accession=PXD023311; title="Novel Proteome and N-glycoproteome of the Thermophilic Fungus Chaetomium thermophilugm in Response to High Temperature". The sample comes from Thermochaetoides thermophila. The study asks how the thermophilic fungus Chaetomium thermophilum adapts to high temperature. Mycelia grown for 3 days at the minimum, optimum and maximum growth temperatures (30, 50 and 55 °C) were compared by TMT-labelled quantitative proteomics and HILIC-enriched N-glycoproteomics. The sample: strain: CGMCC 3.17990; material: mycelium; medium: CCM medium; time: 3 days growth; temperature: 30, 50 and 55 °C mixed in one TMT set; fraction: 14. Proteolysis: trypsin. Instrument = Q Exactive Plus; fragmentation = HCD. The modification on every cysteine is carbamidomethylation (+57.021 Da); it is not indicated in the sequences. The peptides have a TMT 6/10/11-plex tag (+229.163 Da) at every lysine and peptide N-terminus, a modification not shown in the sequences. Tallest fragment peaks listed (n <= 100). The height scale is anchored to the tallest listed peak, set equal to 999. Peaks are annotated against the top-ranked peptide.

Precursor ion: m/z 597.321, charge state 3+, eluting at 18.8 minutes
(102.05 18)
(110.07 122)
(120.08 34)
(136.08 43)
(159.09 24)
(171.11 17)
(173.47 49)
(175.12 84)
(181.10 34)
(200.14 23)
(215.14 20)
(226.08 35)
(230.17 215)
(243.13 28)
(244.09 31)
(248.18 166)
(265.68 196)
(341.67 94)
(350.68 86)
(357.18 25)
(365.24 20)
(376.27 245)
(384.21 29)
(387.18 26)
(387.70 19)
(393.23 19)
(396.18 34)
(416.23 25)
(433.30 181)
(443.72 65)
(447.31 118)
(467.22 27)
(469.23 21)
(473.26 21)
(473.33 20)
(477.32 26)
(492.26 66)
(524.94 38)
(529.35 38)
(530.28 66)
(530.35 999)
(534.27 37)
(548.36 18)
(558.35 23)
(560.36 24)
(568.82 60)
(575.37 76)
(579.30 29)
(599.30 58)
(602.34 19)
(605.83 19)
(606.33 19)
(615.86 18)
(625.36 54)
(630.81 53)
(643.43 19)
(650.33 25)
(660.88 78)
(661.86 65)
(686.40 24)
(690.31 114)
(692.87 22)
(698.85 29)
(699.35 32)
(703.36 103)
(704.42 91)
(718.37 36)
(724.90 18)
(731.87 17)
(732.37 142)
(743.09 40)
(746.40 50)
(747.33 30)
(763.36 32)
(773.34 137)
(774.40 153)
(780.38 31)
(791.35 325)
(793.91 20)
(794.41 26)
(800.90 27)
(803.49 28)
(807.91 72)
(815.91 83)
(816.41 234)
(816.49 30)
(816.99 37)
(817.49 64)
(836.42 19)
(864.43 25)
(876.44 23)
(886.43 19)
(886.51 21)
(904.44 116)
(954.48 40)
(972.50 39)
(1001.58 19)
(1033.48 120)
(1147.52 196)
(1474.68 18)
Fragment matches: y1 +K at 376.27, y2 +G at 433.30, y3 +P at 530.35, y3++ at 265.68, y4 +I at 643.43, y6 +EN at 886.51, b2 +DA at 416.23, b3 +G at 473.26, b5 +GC at 690.31, b6 +T at 791.35, b7 +L at 904.44, b8 +E at 1033.48, b9 +N at 1147.52, b6-H2O at 773.34, b7-H2O at 886.43, a6 at 763.36, a7 at 876.44, internal-TL at 215.14, internal-EN-H2O at 226.08, internal-LE at 243.13, internal-EN at 244.09, internal-LEN at 357.18, Imm-E at 102.05, cleaved tag at 230.17
Sequence: DAGGCTLENIPGK - firm, 99%
Modifications: only the fixed ones
Theoretical neutral mass: 1788.9446 Da
Bond coverage: 10 of 12
Protein match: Tyrosine specific protein phosphatases domain-containing protein (CTHT_0011380, G0S0V5)
Taxon: Chaetomium thermophilum
Measured neutral mass: 1788.941 Da